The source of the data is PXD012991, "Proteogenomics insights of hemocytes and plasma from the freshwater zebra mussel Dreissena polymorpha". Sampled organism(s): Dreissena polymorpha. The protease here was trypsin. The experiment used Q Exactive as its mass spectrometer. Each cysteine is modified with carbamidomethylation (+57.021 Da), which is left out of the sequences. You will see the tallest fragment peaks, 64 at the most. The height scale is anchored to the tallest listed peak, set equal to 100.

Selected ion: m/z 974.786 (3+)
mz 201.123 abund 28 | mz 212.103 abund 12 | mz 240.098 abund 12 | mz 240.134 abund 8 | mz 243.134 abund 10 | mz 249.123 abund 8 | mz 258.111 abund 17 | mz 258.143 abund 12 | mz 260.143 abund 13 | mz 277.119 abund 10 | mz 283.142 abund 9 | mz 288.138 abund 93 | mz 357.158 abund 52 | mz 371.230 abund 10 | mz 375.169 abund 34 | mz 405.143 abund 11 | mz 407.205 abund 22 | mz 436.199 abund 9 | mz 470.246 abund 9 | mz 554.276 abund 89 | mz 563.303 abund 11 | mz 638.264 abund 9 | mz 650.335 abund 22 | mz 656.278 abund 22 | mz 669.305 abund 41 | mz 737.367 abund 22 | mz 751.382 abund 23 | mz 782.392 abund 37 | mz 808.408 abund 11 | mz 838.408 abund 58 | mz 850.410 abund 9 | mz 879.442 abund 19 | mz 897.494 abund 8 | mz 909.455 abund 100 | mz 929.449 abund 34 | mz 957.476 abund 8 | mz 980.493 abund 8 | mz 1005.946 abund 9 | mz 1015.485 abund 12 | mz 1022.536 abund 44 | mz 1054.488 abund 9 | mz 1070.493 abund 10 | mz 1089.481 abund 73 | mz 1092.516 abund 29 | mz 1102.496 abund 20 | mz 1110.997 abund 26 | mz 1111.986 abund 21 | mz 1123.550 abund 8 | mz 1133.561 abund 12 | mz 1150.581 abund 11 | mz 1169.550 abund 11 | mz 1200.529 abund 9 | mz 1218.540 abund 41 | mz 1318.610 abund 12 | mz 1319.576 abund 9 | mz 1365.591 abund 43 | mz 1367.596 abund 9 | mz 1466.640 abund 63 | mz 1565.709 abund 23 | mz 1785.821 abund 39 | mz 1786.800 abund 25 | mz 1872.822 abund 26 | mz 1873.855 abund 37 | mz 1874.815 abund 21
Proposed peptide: [+43.0058]-IMSIVDPNHSGYVTFECFLDFMTR
Confidence in the match: moderate, 80%
Ion assignments: int(SI) = 201.123; int(PN) = 212.103; int(TF) = 249.123; a2 = 260.143; int(FE) = 277.119; b2 = 288.138; b3-18 = 357.158; b3 = 375.169; y3 = 407.205; b4-18 = 470.246; y4 = 554.276; int(PNHSGY) = 656.278; y5 = 669.305; y6 = 782.392; y7 = 929.449; y8 = 1089.481; y18-17^2 = 1102.496; y18^2 = 1110.997; y9-18 = 1200.529; y9 = 1218.540; y10 = 1365.591; y11 = 1466.640; y12 = 1565.709; y14 = 1785.821; y15 = 1872.822